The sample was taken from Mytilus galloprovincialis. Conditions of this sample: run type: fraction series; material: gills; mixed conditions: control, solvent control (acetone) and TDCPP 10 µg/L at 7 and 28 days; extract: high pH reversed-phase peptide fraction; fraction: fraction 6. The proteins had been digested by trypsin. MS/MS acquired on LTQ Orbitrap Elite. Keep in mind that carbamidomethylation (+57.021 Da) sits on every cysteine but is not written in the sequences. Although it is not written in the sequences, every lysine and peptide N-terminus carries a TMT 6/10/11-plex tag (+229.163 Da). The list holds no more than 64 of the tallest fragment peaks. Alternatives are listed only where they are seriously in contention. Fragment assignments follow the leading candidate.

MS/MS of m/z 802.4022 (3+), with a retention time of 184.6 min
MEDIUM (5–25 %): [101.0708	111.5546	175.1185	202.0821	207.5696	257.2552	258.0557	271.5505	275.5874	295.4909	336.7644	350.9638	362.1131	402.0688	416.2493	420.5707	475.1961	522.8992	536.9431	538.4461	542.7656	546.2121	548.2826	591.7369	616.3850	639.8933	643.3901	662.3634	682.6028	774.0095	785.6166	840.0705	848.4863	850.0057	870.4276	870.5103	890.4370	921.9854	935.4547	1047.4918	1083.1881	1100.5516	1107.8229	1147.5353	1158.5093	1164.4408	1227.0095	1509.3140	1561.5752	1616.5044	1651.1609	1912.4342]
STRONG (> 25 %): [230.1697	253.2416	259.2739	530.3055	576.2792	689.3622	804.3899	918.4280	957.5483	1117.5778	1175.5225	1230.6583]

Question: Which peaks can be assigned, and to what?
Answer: 1117.58 y9+, 576.28 b2+, 804.39 b4+, 957.55 y8+, 1175.52 b7+, 918.43 b5+, 689.36 b3+, 230.17 cleaved tag, 530.31 y4+, 1230.66 y10+, 643.39 y5+, 175.12 y1+, 870.51 y7+, 1147.54 a7+, 1100.55 y9-NH3+, 362.11 int. CSN, 1158.51 b7-NH3+, 416.25 b1+, 101.07 imm Q, 890.44 a5+, 475.20 int. ICSN, 548.28 a2+, 202.08 int. SN

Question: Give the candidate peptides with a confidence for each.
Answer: WCLDNQEICSNLIQNLR
Conf.: very strong

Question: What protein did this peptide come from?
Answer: Uncharacterized protein (MGAL_10B026681, A0A8B6C366), residues 30 to 46.